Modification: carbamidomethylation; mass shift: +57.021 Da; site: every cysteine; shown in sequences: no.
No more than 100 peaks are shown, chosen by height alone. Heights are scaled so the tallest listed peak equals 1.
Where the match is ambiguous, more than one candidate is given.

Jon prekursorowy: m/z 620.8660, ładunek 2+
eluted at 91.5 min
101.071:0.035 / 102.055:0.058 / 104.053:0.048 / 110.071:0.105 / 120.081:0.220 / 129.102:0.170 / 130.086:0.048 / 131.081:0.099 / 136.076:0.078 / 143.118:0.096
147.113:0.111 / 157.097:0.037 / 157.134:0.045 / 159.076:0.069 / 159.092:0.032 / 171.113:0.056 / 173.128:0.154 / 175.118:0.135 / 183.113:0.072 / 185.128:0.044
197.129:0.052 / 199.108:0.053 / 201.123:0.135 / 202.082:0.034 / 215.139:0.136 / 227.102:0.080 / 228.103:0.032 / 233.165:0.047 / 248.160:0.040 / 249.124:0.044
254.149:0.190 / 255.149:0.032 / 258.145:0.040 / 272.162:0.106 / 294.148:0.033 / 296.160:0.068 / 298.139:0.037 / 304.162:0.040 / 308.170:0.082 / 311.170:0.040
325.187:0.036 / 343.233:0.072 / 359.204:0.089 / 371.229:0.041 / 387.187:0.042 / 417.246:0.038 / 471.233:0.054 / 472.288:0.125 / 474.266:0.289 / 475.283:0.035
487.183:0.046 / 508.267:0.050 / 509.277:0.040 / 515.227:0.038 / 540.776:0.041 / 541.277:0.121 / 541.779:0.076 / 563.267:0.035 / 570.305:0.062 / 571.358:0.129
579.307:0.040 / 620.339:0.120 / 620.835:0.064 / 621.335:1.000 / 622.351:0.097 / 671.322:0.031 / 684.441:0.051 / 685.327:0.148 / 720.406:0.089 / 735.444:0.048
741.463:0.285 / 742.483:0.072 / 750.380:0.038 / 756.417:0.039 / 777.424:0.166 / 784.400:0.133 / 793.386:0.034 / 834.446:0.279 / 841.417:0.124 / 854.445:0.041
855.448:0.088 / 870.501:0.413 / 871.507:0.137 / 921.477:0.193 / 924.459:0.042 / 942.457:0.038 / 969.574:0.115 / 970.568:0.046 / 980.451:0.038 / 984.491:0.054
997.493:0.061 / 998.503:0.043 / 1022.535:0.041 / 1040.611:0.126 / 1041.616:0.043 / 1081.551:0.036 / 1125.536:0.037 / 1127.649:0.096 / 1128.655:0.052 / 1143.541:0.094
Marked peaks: 175.118 is y(1) +R, 359.204 is y(3) +SP, 472.288 is y(4) +L, 571.358 is y(5) +V, 684.441 is y(6) +L, 741.463 is y(7) +G, 870.501 is y(8) +E, 1040.611 is y(10) +AV, 1127.649 is y(11) +S, 201.123 is b(2) +IS, 272.162 is b(3) +A, 371.229 is b(4) +V, 255.149 is y(2)-NH3, 183.113 is b(2)-H2O, 254.149 is b(3)-H2O, 173.128 is a(2), 343.233 is a(4), 258.145 is int SAV, 387.187 is int SAVE, 102.055 is E immonium, 871.507 is y(8) isotope, 1041.616 is y(10) isotope, 1128.655 is y(11) isotope
Shortlist: {"ISAVEGLVLSPR": "99%"}
Mods: none; Calculated monoisotopic mass: 1239.7187 Da; Error: -1.0 ppm; Share of listed intensity explained: 29%; Measured neutral mass: 1239.717 Da
Looks chimeric with: GIHYVDVGTSGGVFGLER, charge 3, m/z 621.65; its peaks: 171.113 is b(2), 304.162 is y(2), 308.170 is b(3), 417.246 is y(3), 471.233 is b(4), 474.266 is y(4), 570.305 is b(5), 621.335 is y(5), 685.327 is b(6), 720.406 is y(6), 777.424 is y(7), 784.400 is b(7), 834.446 is y(8), 841.417 is b(8), 921.477 is y(9), 1022.535 is y(10), 1143.541 is b(12)

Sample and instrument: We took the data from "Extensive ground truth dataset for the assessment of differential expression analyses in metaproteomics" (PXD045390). The sample was digested using trypsin. The instrument was Orbitrap Exploris 480, and the fragmentation method was HCD.